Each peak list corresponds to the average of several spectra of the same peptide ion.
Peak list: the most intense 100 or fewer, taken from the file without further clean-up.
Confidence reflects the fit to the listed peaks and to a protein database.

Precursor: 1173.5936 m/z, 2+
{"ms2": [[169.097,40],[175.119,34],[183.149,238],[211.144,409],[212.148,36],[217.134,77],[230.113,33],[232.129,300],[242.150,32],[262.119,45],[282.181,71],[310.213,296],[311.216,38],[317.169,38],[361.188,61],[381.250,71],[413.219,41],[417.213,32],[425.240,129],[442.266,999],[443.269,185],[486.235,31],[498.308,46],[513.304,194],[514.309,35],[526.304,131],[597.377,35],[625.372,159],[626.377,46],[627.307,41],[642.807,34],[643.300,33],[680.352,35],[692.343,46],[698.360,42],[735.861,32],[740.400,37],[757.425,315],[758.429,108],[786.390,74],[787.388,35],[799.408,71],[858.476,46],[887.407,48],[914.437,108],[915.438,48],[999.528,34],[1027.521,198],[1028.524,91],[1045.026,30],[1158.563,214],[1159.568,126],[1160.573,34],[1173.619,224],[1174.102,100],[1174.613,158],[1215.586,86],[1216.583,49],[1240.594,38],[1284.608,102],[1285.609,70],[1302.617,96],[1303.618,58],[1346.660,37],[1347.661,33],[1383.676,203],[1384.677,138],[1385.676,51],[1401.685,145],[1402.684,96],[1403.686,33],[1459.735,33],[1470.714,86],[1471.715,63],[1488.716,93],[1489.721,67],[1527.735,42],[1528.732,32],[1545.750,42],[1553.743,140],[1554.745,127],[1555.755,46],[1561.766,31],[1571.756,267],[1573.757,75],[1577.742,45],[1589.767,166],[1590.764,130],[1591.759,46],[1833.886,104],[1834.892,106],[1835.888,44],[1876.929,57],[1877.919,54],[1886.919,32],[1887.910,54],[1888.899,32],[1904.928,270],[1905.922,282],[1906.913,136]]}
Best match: NFVLSHTDLMGSVSTPFAPIVN
Est. probability: 99%
PTMs: none
Elemental formula: C106H164N26O32S
Source protein: Anaerobic glycerol-3-phosphate dehydrogenase subunit C (glpC, P0A996)
Species: Escherichia coli
Peak annotations: 169.10 -> int AP | 183.15 -> int PI-CO | 211.14 -> int PI | 212.15 -> int PI iso1 | 232.13 -> y2 | 262.12 -> b2 | 282.18 -> int API | 310.21 -> int PIV | 311.22 -> int PIV iso1 | 361.19 -> b3 | 381.25 -> int APIV | 413.22 -> int PFAP | 417.21 -> int TPFA | 425.24 -> y4-NH3 | 442.27 -> y4 | 443.27 -> y4 iso1 | 513.30 -> y5 | 514.31 -> y5 iso1 | 526.30 -> int PFAPI | 625.37 -> int PFAPIV | 626.38 -> int PFAPIV iso1 | 642.81 -> b12-H2O++ | 643.30 -> b12-NH3++ | 680.35 -> b6-H2O | 692.34 -> b13-H2O++ | 698.36 -> b6 | 735.86 -> b14-H2O++ | 740.40 -> y7-NH3 | 757.43 -> y7 | 758.43 -> y7 iso1 | 799.41 -> b7 | 858.48 -> y8 | 914.44 -> b8 | 915.44 -> b8 iso1 | 999.53 -> a9 | 1027.52 -> b9 | 1028.52 -> b9 iso1 | 1158.56 -> b10 | 1159.57 -> b10 iso1 | 1160.57 -> b10 iso2 | 1215.59 -> b11 | 1216.58 -> b11 iso1 | 1284.61 -> b12-H2O | 1285.61 -> b12-H2O iso1 | 1302.62 -> b12 | 1303.62 -> b12 iso1 | 1383.68 -> b13-H2O | 1384.68 -> b13-H2O iso1 | 1385.68 -> b13-H2O iso2 | 1401.69 -> b13 | 1402.68 -> b13 iso1 | 1403.69 -> b13 iso2 | 1470.71 -> b14-H2O | 1471.72 -> b14-H2O iso1 | 1488.72 -> b14 | 1489.72 -> b14 iso1 | 1561.77 -> a15 | 1571.76 -> b15-H2O | 1589.77 -> b15 | 1590.76 -> b15 iso1 | 1591.76 -> b15 iso2 | 1833.89 -> b17 | 1834.89 -> b17 iso1 | 1835.89 -> b17 iso2 | 1876.93 -> a18 | 1877.92 -> a18 iso1 | 1886.92 -> b18-H2O | 1887.91 -> b18-NH3 | 1888.90 -> b18-NH3 iso1 | 1904.93 -> b18 | 1905.92 -> b18 iso1 | 1906.91 -> b18 iso2

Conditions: Derived from Escherichia coli. Fragment ions were generated by HCD.